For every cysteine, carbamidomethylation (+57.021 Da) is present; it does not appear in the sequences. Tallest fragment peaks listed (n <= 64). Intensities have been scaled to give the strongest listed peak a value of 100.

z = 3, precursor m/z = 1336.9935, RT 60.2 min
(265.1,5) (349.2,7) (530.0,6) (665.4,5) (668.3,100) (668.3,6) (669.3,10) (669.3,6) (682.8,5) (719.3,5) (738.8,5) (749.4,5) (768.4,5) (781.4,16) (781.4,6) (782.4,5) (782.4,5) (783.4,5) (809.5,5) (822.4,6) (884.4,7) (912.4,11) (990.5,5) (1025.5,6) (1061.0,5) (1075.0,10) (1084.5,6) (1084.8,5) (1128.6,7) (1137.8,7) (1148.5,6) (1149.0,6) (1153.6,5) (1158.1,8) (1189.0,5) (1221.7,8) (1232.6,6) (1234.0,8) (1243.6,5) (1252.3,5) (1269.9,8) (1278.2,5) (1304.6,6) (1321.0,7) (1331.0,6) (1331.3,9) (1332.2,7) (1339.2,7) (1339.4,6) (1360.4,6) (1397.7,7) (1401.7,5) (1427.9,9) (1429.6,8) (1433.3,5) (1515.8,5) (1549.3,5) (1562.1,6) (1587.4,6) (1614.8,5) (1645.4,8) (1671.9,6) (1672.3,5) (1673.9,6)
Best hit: EM[Oxidation]QSEAGAAGALHGALAAGAIATTFTASQGLLLMIPNM[Oxidation]YK
Probability: 0.90
Modifications: oxidation on M2 and oxidation on M38
Theoretical neutral mass: 4007.9795 Da
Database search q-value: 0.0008
Measured neutral mass: 4007.959 Da
Fragment annotation: y5 668.3, y6 781.4, y7 912.4, b24-H2O++ 1075.0, precursor-H2O+++ 1331.3, b31-NH3++ 1427.9, b25++ 1158.1, b15 1397.7, y8 1025.5, b25-H2O++ 1148.5, b33++ 1549.3, b34++ 1614.8, b27++ 1243.6, b7 749.4

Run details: The sample was taken from Euglena gracilis. Conditions of this sample: strain: NIES-48; material: cells; treatment: aerobic; medium: nitrogen-free modified Cramer-Myers medium pH 3.5; extract: K-epsilon-GG ubiquitin remnant peptide enrichment; method: timsTOF HT, 60 min gradient, DDA. Peptides were produced with trypsin as the protease. The fragment scans are low resolution (about ±0.5 m/z).